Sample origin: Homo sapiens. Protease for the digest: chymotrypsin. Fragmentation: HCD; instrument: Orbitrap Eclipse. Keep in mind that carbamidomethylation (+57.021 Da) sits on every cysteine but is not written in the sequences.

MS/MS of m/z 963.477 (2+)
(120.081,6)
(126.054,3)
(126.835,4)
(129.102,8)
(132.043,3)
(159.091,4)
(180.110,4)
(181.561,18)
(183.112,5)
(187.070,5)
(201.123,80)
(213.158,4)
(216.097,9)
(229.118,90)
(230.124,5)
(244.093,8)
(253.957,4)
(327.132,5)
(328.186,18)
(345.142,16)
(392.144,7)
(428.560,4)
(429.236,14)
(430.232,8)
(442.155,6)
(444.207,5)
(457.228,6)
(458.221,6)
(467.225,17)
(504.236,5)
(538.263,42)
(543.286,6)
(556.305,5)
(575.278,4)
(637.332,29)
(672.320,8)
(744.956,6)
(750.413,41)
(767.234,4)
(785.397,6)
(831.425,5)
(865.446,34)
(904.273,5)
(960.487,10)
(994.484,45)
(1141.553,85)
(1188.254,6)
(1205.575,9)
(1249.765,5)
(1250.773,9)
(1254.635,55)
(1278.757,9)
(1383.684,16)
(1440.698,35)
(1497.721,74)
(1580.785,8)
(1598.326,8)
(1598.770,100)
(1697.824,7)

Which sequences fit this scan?
DLVTGGELFEDIVAREY, almost certain

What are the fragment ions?
y14 1598.770 | b2 229.118 | y9 1141.553 | a2 201.123 | y13 1497.721 | y10 1254.635 | y8 994.484 | y4 538.263 | y6 750.413 | y12 1440.698 | y7 865.446 | y5 637.332 | b3 328.186 | y3 467.225 | y11 1383.684 | int TGGE 345.142 | b4 429.236 | int TGG 216.097 | b7 672.320 | int GGE 244.093 | int FED 392.144 | y15 1697.824 | b8 785.397 | immonium F 120.081 | int EDIV 457.228 | int GE 187.070 | b2 isotope 230.124 | int LV 213.158

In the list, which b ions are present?
b2, b3, b4, b7 and b8.